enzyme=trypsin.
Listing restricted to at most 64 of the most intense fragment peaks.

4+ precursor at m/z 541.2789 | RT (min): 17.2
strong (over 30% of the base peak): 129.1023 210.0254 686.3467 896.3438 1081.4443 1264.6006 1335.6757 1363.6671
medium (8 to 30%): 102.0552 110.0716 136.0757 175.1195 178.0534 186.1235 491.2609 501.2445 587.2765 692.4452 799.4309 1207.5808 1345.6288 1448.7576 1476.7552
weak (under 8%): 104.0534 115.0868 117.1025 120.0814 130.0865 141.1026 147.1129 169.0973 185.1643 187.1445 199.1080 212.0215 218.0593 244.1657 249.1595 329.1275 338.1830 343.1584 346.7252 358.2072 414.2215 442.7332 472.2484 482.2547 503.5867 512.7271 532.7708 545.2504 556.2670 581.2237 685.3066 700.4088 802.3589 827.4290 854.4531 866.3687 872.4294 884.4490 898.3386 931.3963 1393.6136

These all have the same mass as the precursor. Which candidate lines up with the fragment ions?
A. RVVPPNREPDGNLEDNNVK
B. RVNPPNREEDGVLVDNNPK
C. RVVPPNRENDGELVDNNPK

Choose B, RVNPPNREEDGVLVDNNPK. b and y ions matched to peaks: 2 for A, 12 for B and 9 for C.

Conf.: 99%
Interpreted peaks:
- Imm-E, 102.06
- y1-H2O, 129.10
- y1-NH3, 130.09
- y1, 147.11
- y2, 244.17
- y3, 358.21
- y4, 472.25
- b8++, 482.25
- y5, 587.28
- y6, 686.35
- y7, 799.43
- b10, 1207.58
- b11, 1264.60
- a12, 1335.68
- b12, 1363.67
- a13, 1448.76
- b13, 1476.76